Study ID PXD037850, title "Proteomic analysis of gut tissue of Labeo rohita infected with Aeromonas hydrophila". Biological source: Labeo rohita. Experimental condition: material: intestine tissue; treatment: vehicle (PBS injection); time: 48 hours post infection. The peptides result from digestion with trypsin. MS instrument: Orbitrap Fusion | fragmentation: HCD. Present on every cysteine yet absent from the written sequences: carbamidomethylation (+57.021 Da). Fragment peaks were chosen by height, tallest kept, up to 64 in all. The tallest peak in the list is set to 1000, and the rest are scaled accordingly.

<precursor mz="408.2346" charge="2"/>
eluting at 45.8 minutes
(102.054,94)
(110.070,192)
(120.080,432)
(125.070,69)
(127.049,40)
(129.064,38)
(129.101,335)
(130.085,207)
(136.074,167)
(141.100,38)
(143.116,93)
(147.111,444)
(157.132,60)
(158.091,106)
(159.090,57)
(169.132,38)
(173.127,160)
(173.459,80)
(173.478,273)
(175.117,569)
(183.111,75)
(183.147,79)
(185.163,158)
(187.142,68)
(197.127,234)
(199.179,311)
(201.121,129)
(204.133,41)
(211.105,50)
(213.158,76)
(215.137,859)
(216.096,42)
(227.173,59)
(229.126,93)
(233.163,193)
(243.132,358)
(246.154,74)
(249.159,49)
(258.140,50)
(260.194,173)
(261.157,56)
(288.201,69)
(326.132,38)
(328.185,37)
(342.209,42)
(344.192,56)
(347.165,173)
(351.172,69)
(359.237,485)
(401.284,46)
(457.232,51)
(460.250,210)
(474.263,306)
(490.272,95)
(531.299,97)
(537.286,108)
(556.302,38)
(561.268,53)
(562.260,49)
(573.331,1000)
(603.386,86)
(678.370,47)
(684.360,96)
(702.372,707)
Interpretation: IEVDLAR
Reliability: near certain
Modifications: none | Molecular formula: C35H62N10O12 | Theoretical neutral mass: 814.4549 Da | Mass error: -0.3 ppm | Bond coverage: 6 of 6 | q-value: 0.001 | Observed mass: 814.455 Da | Order not fixed by the main ion series: none
Ion assignments: 175.12 is y1; 246.15 is y2; 359.24 is y3; 474.26 is y4; 573.33 is y5; 702.37 is y6; 243.13 is b2; 158.09 is y1-NH3; 229.13 is y2-NH3; 342.21 is y3-NH3; 556.30 is y5-NH3; 684.36 is y6-H2O; 215.14 is a2; 328.19 is internal-VDL; 102.05 is immonium E